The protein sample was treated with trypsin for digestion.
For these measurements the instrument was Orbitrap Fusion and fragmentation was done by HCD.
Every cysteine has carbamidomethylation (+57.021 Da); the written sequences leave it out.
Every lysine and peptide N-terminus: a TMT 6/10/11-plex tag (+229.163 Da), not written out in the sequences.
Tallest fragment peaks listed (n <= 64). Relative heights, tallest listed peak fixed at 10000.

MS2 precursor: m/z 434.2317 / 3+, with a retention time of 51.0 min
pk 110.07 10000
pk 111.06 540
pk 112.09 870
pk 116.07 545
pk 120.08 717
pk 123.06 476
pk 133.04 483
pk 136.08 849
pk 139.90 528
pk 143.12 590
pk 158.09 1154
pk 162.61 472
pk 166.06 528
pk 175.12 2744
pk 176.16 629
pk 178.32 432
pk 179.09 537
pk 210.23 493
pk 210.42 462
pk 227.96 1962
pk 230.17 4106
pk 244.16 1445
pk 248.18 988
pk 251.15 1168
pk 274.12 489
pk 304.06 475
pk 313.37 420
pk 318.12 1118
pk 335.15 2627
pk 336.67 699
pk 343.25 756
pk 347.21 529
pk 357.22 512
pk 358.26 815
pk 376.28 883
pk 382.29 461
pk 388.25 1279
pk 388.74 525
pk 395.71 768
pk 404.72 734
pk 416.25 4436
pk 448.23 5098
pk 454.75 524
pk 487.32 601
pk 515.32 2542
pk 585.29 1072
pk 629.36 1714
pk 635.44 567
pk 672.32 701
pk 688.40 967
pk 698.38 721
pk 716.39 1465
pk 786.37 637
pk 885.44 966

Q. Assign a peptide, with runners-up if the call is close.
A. WVNSHLCR, 99%

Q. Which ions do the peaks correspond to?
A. H immonium = 110.07, R-NH3 immonium = 112.09, C(cam) immonium = 133.04, y1-NH3 = 158.09, y1 = 175.12, cleaved tag = 230.17, internal HL = 251.15, internal LC = 274.12, y2-NH3 = 318.12, y2 = 335.15, y5^2+ = 336.67, a1 = 388.25, b1 = 416.25, y3 = 448.23, a2 = 487.32, b2 = 515.32, y4 = 585.29, b3 = 629.36, y5 = 672.32, a4 = 688.40, b4-H2O = 698.38, b4 = 716.39, y6 = 786.37, y7 = 885.44

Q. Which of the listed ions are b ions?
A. b1, b2, b3 and b4.

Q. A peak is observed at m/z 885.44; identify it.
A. The signal at m/z 885.44 corresponds to y7, namely the last 7 residues (VNSHLCR), charge 1+.

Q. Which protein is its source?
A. Spectrin beta chain (beta-Spec, Q00963), residues 59 to 66.

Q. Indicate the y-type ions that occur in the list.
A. y1, y2, y3, y4, y5, y6 and y7.